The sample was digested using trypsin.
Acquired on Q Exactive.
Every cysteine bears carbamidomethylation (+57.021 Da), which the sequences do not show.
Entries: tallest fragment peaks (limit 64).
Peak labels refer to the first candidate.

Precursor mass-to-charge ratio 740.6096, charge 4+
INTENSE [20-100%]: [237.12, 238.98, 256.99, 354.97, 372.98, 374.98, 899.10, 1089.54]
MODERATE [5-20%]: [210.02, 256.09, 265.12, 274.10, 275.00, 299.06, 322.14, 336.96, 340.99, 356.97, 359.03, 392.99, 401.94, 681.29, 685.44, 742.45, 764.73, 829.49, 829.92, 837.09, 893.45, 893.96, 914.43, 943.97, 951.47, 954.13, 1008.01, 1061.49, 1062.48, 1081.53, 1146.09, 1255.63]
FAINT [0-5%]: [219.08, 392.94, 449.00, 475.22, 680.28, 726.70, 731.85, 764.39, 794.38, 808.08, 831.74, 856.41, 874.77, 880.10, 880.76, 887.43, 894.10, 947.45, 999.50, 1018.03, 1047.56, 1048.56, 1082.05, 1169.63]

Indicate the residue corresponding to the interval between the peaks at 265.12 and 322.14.
The observed gap, 57.02, agrees with the residue mass of glycine (G), 57.02.

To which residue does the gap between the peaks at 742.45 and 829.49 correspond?
The residue matching the gap of 87.04 is serine (S), residue mass 87.03.

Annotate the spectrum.
685.44 y6; 742.45 y7; 829.49 y8; 1047.56 y10; 893.96 y16 2+; 951.47 y17 2+; 1008.01 y18 2+; 1089.54 y19 2+; 726.70 y19 3+; 1146.09 y20 2+; 764.39 y20 3+; 808.08 y21 3+; 837.09 y22 3+; 880.10 y23 3+; 899.10 y24 3+; 265.12 b2; 322.14 b3; 999.50 y18-NH3 2+; 237.12 a2; 219.08 internal SM; 256.09 internal GES-H2O; 274.10 internal GES; 1048.56 y10 13C

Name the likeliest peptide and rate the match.
TYGESMLYLDGQRHFNSMSGPATLRK [near certain]

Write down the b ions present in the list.
b2 and b3.